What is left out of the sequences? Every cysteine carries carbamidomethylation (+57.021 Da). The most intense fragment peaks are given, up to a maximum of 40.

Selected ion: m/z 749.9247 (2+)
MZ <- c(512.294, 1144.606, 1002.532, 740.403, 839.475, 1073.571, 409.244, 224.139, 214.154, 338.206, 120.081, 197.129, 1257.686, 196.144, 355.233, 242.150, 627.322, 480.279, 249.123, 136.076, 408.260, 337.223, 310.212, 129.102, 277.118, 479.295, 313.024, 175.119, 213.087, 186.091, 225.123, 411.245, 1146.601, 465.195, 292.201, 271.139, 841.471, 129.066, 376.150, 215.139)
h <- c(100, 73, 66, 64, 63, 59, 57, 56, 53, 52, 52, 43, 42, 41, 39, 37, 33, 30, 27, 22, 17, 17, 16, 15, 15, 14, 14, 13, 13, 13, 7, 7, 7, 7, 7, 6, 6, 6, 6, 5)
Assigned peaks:
immonium Y	136.076
y_1+	175.119
a_2+	214.154
b_2-H2O+	224.139
b_2-NH3+	225.123
b_2+	242.150
b_3-H2O+	337.223
b_3-NH3+	338.206
b_3+	355.233
b_4-H2O+	408.260
b_4-NH3+	409.244
y_3+	411.245
b_5-H2O+	479.295
b_5-NH3+	480.279
y_4+	512.294
y_5+	627.322
y_6+	740.403
y_7+	839.475
y_8+	1002.532
y_9+	1073.571
y_10+	1144.606
y_11+	1257.686
Putative peptide: QLIAAYVIDTHVR
Chance of being right: 99%
Modified residues: none | Chemical formula: C68H111N19O19 | Precursor mass error: +3.0 ppm | Bond coverage: 10 of 12 | From protein: Cell adhesion molecule CEACAM21 (CEACAM21, Q3KPI0) | Position in protein: 77-89 | Organism: Homo sapiens | Observed mass: 1497.835 Da | Order not shown by the fragments: Q1-L2, H11-V12

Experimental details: The sample was prepared from Homo sapiens. The fragmentation method was HCD.